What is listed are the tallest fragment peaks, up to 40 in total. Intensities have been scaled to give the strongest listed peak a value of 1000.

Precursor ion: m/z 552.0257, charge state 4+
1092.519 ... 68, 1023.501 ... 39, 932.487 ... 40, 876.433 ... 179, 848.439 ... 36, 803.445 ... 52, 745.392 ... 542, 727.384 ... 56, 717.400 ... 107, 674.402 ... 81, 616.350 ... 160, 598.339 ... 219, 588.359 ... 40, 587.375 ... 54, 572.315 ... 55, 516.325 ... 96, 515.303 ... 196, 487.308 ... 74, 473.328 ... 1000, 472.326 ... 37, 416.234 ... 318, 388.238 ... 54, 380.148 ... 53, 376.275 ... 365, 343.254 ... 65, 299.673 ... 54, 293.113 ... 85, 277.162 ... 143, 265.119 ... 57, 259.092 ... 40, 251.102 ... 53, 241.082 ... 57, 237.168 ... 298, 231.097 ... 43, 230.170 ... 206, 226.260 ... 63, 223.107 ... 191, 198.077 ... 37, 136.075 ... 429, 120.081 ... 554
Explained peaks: 473.33 (y2), 120.08 (immonium F), 745.39 (b5), 136.08 (immonium Y), 376.28 (y1), 416.23 (b2), 237.17 (y2 2+), 598.34 (b4-H2O), 230.17 (whole tag), 515.30 (b3), 223.11 (internal SY-CO), 876.43 (b6), 616.35 (b4), 717.40 (a5), 293.11 (internal YE), 674.40 (y4), 487.31 (a3), 1092.52 (b8-H2O), 241.08 (internal EE-H2O), 265.12 (internal YE-CO), 727.38 (b5-H2O), 587.38 (y3), 388.24 (a2), 251.10 (internal SY), 380.15 (internal SYE), 803.45 (y5), 231.10 (internal TE), 588.36 (a4), 259.09 (internal EE), 932.49 (y6), 1023.50 (b7), 848.44 (a6)
Best hit: (tmt)-GEVTEMFSYEESNPK(tmt)
Confidence: 99%
Modified residues: a TMT 6/10/11-plex tag on the N-terminus and a TMT 6/10/11-plex tag on K15 | Molecular formula: C91[13C]8H151N19[15N]2O33S | Theoretical neutral mass: 2204.0713 Da | Explained intensity: 91% | Bonds covered: 12 of 14 | Observed mass: 2204.074 Da

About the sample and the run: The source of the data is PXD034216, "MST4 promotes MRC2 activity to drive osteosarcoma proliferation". Sample origin: Homo sapiens. Conditions of this sample: strain: SaOS-2; material: osteosarcoma cells; tmt mix: MST4 overexpression and empty vector control, three replicates each. The digesting enzyme was trypsin. Acquired on Orbitrap Fusion with HCD.